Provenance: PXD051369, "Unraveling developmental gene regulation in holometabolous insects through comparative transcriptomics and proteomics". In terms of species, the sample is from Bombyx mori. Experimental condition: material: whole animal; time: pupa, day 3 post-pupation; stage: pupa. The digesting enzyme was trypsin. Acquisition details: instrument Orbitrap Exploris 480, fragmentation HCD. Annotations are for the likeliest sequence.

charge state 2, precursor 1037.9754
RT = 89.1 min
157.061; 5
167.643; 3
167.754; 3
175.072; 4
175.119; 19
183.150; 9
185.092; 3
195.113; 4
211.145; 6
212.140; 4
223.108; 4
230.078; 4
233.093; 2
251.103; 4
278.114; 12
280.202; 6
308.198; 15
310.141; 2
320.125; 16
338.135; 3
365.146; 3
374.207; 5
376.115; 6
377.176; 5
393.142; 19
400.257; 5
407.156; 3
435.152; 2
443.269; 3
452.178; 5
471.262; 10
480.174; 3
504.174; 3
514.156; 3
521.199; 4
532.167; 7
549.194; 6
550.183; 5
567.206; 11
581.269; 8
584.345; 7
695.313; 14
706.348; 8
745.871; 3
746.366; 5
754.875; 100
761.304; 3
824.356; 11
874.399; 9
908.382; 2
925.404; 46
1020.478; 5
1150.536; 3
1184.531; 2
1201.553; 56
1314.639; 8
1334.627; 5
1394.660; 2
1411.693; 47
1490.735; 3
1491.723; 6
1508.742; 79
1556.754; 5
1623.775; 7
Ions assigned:
y1+: 175.119
y3+: 377.176
y5+: 581.269
y6+: 695.313
y7+: 824.356
y8+: 925.404
y10+: 1201.553
y11+: 1314.639
y12+: 1411.693
y12++: 706.348
y13+: 1508.742
y13++: 754.875
y14+: 1623.775
b2+: 175.072
b3+: 338.135
b4+: 452.178
b5+: 567.206
b8+: 874.399
b10+: 1150.536
y8-NH3+: 908.382
y9-H2O+: 1020.478
y10-NH3+: 1184.531
y12-NH3+: 1394.660
y13-H2O+: 1490.735
y13-NH3+: 1491.723
y13-H2O++: 745.871
y13-NH3++: 746.366
b2-H2O+: 157.061
b3-H2O+: 320.125
b4-NH3+: 435.152
b5-H2O+: 549.194
b5-NH3+: 550.183
a3+: 310.141
internal-PI-CO: 183.150
internal-PP: 195.113
internal-PI: 211.145
internal-SY-CO: 223.108
internal-ND: 230.078
internal-SY-H2O: 233.093
internal-SY: 251.103
internal-YN: 278.114
internal-PPI: 308.198
internal-SYN: 365.146
internal-PIY: 374.207
internal-YND: 393.142
internal-GFSD: 407.156
internal-PPIY: 471.262
internal-SYND: 480.174
internal-PPIYI: 584.345
Top hit: SSYNDPPIYITENGFSDR
Posterior probability: 0.99
Modifications: none; Chemical formula: C91H131N23O33; Share of listed intensity explained: 91%; Bond coverage: 13 of 17; From protein: beta-glucosidase (692627, Q86D78); Residues: 386-403; Taxon: Bombyx mori; Neutral mass: 2073.936 Da; Order not fixed by the main ion series: Y9-I10, G14-F15, S16-D17